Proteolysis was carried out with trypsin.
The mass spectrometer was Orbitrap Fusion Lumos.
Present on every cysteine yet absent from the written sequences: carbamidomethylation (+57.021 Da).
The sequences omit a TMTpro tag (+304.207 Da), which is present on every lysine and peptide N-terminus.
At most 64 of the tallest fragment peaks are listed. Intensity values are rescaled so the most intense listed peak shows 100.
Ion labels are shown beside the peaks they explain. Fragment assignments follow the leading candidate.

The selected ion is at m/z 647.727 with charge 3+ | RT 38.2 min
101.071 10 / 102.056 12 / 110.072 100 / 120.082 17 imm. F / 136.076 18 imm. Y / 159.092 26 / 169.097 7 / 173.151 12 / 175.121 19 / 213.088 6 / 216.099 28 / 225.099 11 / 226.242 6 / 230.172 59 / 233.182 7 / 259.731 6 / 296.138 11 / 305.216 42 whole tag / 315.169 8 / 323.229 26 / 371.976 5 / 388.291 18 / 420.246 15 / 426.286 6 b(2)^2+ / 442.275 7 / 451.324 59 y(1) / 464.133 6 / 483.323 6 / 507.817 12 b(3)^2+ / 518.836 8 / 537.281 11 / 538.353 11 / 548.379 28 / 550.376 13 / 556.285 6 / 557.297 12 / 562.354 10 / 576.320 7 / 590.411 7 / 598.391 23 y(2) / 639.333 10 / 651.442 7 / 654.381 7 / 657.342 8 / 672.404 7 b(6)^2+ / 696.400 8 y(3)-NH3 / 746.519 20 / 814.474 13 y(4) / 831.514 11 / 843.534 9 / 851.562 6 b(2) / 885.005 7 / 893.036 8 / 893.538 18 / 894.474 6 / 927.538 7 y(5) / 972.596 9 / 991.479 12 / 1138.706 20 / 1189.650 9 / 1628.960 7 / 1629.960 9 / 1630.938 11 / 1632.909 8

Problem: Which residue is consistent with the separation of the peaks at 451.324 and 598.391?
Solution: The distance between the peaks is 147.067, which fits the residue mass of phenylalanine (F), 147.068.

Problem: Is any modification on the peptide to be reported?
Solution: None.

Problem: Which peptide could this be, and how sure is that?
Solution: KNYLTDFK [99%]

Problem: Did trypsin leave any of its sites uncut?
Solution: The sequence shows 1: after K1.

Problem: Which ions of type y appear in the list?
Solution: y1, y2, y4 and y5.

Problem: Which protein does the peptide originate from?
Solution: Testis-expressed protein 10 (Tex10, Q3URQ0), residues 384 to 391.

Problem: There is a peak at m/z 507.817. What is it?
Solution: Peak at m/z 507.817, assigned b(3)^2+: the first 3 residues (KNY), charge 2+.